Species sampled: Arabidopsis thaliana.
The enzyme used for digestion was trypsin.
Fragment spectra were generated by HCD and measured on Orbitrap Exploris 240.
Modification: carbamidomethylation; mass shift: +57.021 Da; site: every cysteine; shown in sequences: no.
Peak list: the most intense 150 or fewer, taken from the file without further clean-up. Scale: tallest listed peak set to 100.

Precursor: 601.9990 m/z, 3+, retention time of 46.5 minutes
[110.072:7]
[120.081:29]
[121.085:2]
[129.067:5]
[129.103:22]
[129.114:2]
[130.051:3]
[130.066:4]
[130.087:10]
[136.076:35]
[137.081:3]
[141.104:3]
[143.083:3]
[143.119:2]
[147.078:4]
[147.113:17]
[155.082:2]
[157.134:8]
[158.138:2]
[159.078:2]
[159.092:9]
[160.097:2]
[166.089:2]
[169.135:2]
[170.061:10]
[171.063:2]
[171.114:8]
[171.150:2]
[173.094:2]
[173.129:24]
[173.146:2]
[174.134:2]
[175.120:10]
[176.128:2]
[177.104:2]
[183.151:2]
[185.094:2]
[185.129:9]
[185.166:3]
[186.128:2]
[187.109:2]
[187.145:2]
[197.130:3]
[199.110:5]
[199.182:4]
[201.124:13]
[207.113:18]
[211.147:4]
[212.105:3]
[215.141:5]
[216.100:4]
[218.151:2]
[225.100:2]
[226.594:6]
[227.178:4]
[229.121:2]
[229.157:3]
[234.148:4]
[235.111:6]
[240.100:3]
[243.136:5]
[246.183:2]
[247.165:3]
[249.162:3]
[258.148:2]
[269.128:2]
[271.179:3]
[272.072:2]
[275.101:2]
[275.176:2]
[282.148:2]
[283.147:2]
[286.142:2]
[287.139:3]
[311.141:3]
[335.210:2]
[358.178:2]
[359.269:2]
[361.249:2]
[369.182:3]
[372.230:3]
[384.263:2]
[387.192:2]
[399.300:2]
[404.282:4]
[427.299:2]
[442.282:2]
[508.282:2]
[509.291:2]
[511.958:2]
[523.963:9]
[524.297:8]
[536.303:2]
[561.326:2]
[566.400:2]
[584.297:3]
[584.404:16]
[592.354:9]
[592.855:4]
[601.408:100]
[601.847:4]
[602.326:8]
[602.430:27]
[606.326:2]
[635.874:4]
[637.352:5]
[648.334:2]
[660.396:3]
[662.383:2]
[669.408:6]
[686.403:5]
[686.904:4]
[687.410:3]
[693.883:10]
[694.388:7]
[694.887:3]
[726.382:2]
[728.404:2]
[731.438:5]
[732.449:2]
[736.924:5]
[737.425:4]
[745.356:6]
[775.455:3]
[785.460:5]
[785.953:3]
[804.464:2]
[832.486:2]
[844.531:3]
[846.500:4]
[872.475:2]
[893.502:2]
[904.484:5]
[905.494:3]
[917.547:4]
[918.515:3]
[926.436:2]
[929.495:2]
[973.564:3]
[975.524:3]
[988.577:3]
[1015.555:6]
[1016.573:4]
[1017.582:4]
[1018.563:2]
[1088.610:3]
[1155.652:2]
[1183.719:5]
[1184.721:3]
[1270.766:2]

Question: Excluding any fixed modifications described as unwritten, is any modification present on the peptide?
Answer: Modifications to report: none.

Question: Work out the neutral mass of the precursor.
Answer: Subtract 1.00728 from the m/z and multiply the result by 3: 1802.975 Da.

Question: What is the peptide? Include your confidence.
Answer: YAPTTSPLEIEKDIVK
Certainty: 99%

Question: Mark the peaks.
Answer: y1-H2O (129.103), y1-NH3 (130.087), imm. Y (136.076), imm. Y isotope (137.081), y1 (147.113), a2 (207.113), y2-NH3 (229.157), b2 (235.111), y2 (246.183), internal TSP (286.142), y3 (359.269), internal PTTS (387.192), y10 2+ (592.354), y10 2+ isotope (592.855), y11 2+ (635.874), y12 2+ (686.403), y12 2+ isotope (686.904), y12 2+ 2nd isotope (687.410), y13-NH3 2+ (728.404), y6 (731.438), y13 2+ (736.924), y13 2+ isotope (737.425), y14 2+ (785.460), y7 (844.531), y8 (973.564), y10 (1183.719), y10 isotope (1184.721)

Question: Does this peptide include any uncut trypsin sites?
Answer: 1 missed, following K12.

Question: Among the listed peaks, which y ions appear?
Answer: y1, y2, y3, y6, y7, y8, y10, y11, y12, y13 and y14.